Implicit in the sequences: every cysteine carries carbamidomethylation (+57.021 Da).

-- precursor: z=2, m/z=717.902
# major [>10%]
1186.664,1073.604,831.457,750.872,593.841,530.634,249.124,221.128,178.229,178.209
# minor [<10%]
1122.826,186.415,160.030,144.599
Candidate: TFIK(gg)DDTLLVR
Conf.: very likely
Modified residues: a diglycine remnant of ubiquitin on K4; Formula: C64H107N17O20; Backbone bonds with an ion: 3 of 10; Measured neutral mass: 1433.789 Da; Order not fixed by the main ion series: T1-F2, D5-R11
Assignments: a2 221.128 | b2 249.124 | y9^2 593.841 | y7 831.457 | y8 1073.604 | y9 1186.664

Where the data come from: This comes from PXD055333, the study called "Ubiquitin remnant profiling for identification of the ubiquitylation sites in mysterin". Organism of origin: Homo sapiens. Conditions of this sample: strain: HEK293T; material: cells; extract: K-ε-GG ubiquitin remnant peptide enrichment. Digestion of the proteins employed trypsin. Instrument: Orbitrap Fusion Lumos, HCD.